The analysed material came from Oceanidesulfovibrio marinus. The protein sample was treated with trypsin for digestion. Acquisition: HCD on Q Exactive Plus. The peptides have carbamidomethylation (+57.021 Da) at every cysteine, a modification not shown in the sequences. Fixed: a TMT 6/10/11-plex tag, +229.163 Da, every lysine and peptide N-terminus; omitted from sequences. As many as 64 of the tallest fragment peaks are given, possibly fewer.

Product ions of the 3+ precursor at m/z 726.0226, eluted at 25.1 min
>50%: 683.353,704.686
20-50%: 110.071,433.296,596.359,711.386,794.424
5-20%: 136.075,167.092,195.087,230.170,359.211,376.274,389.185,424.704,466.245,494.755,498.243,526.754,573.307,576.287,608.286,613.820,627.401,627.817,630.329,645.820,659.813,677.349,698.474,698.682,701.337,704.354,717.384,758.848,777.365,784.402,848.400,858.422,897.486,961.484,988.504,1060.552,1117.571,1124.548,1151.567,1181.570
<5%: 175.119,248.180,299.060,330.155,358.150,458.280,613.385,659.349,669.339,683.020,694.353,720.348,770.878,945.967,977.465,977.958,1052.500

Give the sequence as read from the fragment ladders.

Neutral mass 2175.046 Da (precursor m/z 726.0226, 3+).

y fragments, read from the C-terminus, starting with one water and one proton (19.018):
y1 376.274: +357.256 = K(+229.16)
y2 433.296: +57.022 = G
y3 596.359: +163.063 = Y
y4 711.386: +115.027 = D
y5 858.422: +147.036 = M(+15.99)
y7 1052.500: +194.078 = tentatively G + H, order unknown
From the final y ion to the full peptide (MH+): 1123.55 = an unread stretch

The b series is read from the N-terminus and starts from a proton (1.007):
b1 359.211: +358.204 = E with the terminal +229.16
b2 458.280: +99.069 = V
b3 573.307: +115.027 = D
b4 630.329: +57.022 = G
b5 777.365: +147.036 = M(+15.99)
b6 848.400: +71.035 = A
b7 961.484: +113.084 = L/I
b8 1124.548: +163.064 = Y
b9 1181.570: +57.022 = G

Between the cleavages of b 1181.570 and y 858.422, by the precursor mass: 137.07 = H

Spectrum assigned to EVDGM[Oxidation]AIYGHM[Oxidation]DYGK (calc. 2175.038 Da). Telling L from I takes more than these masses.

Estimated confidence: very strong, 99%
Interpreted peaks: 110.071 immonium H, 136.075 immonium Y, 230.170 intact tag, 358.150 int. YGH, 359.211 b1, 376.274 y1, 389.185 int. GM[Oxidation]AI, 433.296 y2, 458.280 b2, 466.245 y6-CH4SO++, 494.755 y7-CH4SO++, 498.243 y6++, 526.754 y7++, 573.307 b3, 576.287 y8-CH4SO++, 596.359 y3, 608.286 y8++, 630.329 b4, 659.813 b10++, 694.353 y4-NH3, 704.686 prec-CH4SO+++, 711.386 y4, 720.348 prec-NH3+++, 777.365 b5, 784.402 b6-CH4SO, 794.424 y5-CH4SO, 848.400 b6, 858.422 y5, 897.486 b7-CH4SO, 961.484 b7, 977.465 y6-H2O, 988.504 y7-CH4SO, 1052.500 y7, 1060.552 b8-CH4SO, 1117.571 b9-CH4SO, 1124.548 b8, 1151.567 y8-CH4SO, 1181.570 b9